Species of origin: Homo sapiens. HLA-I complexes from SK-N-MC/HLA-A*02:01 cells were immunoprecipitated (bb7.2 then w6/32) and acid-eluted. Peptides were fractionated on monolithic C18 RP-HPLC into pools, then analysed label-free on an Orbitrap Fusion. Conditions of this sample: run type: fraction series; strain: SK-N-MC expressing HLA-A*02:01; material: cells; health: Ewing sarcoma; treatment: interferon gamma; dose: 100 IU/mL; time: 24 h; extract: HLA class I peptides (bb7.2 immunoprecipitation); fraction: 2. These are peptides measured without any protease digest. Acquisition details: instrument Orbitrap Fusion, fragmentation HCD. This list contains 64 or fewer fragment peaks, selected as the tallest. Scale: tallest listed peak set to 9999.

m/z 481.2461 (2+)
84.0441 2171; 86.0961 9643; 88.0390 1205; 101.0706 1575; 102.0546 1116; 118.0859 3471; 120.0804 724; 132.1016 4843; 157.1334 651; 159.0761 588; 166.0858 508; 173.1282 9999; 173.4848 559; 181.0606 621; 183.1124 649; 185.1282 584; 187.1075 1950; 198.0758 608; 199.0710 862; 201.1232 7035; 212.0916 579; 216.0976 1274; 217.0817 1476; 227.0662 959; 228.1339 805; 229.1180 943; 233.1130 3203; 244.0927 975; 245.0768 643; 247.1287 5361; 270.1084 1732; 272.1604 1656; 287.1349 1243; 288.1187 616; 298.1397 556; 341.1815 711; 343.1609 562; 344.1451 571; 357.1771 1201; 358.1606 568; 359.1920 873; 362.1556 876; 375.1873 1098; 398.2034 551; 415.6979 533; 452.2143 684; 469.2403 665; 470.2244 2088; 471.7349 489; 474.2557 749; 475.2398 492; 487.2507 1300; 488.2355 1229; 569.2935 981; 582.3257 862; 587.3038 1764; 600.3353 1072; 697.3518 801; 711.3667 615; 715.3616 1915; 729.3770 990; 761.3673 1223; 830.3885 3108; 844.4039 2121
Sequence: SLASEVQDL (high)
Mods: none | Chemical formula: C40H68N10O17 | Bonds covered: 7 of 8 | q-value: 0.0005 | Protein match: Membrane-bound acylglycerophosphatidylinositol O-acyltransferase MBOAT7 (MBOAT7, Q96N66) | Organism: Homo sapiens | Residues whose order the peaks leave open: S1-L2
What each peak is: y1 +L at 132.10; y2 +D at 247.13; y3 +Q at 375.19; y4 +V at 474.26; y7 +ASE at 761.37; b2 +SL at 201.12; b3 +A at 272.16; b4 +S at 359.19; b5 +E at 488.24; b6 +V at 587.30; b7 +Q at 715.36; b8 +D at 830.39; y2-H2O at 229.12; y3-H2O at 357.18; y3-NH3 at 358.16; b2-H2O at 183.11; b4-H2O at 341.18; b5-H2O at 470.22; b6-H2O at 569.29; b7-H2O at 697.35; a2 at 173.13; int(LA-CO) at 157.13; int(AS) at 159.08; int(LA) at 185.13; int(SE-H2O) at 199.07; int(QD-CO) at 216.10; int(SE) at 217.08; int(VQ) at 228.13; int(QD) at 244.09; int(ASE-H2O) at 270.11; int(ASE) at 288.12; int(VQD) at 343.16; E-H2O immonium at 84.04; L/I immonium at 86.10; D immonium at 88.04; Q immonium at 101.07; E immonium at 102.05
Probable second peptide in the scan: SLSQALEDV, charge 2, m/z 481.25; its peaks: y1 at 118.09; y2 at 233.11; y3 at 362.16; y4 at 475.24; b5 at 487.25; b6 at 600.34; b7 at 729.38; b8 at 844.40